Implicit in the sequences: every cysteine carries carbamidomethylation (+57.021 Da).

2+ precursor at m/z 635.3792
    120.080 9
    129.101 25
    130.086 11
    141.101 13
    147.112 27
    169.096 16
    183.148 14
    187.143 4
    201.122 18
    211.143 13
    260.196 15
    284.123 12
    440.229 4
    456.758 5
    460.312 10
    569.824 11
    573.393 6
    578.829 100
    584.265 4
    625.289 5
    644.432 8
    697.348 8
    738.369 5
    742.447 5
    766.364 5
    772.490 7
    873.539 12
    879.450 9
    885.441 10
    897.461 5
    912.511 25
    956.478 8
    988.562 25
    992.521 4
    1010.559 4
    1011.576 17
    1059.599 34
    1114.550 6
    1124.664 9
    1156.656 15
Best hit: IPADTQAISLIK
Chance of being right: 0.90
PTMs: none
Chemical formula: C57H100N14O18
Calculated monoisotopic mass: 1268.7340 Da
Share of listed intensity explained: 77%
Cleavages seen: 11 of 11
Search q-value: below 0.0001
Protein's organism: Caenorhabditis elegans
Precursor neutral mass: 1268.744 Da
Order not shown by the fragments: none
Matched peaks: y1-H2O (129.10), y1-NH3 (130.09), internal PA-CO (141.10), y1 (147.11), internal PA (169.10), a2 (183.15), internal IS (201.12), b2 (211.14), y2 (260.20), internal PAD (284.12), y4 (460.31), y11-H2O 2+ (569.82), y5 (573.39), y11 2+ (578.83), internal PADTQA (584.27), y6 (644.43), b7 (697.35), y7 (772.49), y8 (873.54), b9-H2O (879.45), b9 (897.46), y9 (988.56), y10 (1059.60), y11 (1156.66)

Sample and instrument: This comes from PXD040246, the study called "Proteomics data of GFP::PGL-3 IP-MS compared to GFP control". The sample material stems from Caenorhabditis elegans. Embryo extracts incubated with GFP-Trap beads, washed, boiled in SDS buffer, SDS-PAGE and in-gel digestion; nanoLC (C18, 73-min gradient) on Orbitrap Exploris 480 with FAIMS Pro (CV -45/-65), DDA, label-free quantification. Recorded for this sample: material: embryos; treatment: heat stress (26 °C); extract: GFP-Trap immunoprecipitation. The digest was prepared with trypsin. Setup: Orbitrap Exploris 480, HCD.